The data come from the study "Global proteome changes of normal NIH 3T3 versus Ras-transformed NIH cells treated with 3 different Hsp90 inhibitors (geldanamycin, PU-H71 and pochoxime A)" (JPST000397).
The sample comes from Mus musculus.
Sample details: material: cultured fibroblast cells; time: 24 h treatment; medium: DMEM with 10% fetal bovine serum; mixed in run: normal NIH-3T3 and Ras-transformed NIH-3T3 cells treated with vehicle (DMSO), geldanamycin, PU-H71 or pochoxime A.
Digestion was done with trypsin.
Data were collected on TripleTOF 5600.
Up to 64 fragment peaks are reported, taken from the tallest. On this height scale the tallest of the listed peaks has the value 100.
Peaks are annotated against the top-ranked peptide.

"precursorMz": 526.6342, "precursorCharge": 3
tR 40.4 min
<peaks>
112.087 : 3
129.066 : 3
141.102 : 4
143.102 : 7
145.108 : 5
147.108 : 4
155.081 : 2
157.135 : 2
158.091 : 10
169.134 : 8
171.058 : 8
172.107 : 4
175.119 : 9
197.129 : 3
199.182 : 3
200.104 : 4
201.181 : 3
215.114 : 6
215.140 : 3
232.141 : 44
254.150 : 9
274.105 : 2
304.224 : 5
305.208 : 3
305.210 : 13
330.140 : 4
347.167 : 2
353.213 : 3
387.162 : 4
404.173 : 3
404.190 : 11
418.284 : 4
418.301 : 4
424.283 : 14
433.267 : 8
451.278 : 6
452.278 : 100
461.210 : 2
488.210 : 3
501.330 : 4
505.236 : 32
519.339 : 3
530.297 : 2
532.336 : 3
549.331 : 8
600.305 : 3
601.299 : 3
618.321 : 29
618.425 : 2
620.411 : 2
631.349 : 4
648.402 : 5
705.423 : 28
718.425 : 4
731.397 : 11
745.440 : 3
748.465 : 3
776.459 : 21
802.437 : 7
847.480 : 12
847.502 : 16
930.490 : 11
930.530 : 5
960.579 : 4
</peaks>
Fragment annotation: 175.119 -> y1 +R | 232.141 -> y2 +G | 347.167 -> y3 +D | 404.190 -> y4 +G | 505.236 -> y5 +T | 618.321 -> y6 +L | 731.397 -> y7 +L | 802.437 -> y8 +A | 930.490 -> y10 +GA | 452.278 -> b1 +(itraq8)-F | 549.331 -> b2 +P | 648.402 -> b3 +V | 705.423 -> b4 +G | 776.459 -> b5 +A | 847.502 -> b6 +A | 960.579 -> b7 +L | 158.091 -> y1-NH3 | 215.114 -> y2-NH3 | 330.140 -> y3-NH3 | 387.162 -> y4-NH3 | 488.210 -> y5-NH3 | 600.305 -> y6-H2O | 601.299 -> y6-NH3 | 424.283 -> a1 | 620.411 -> a3 | 748.465 -> a5 | 129.066 -> GA internal | 169.134 -> PV-CO internal | 197.129 -> PV internal | 200.104 -> GAA internal | 215.140 -> LT internal | 254.150 -> PVG internal | 274.105 -> TGD internal | 112.087 -> Imm-R-NH3 | 305.210 -> whole tag
Assignment: (itraq8)-FPVGAALLTGDGR - very high
Mods: an iTRAQ 8-plex tag on the N-terminus
Chemical formula: C64[13C]7H116N19[15N]O20
Calculated mass: 1576.8880 Da
Bond coverage: 12 of 12
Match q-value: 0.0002
Protein match: Cytidine deaminase (Cda, P56389)
Protein positions: 36-48
Taxon: Mus musculus
Neutral mass: 1576.881 Da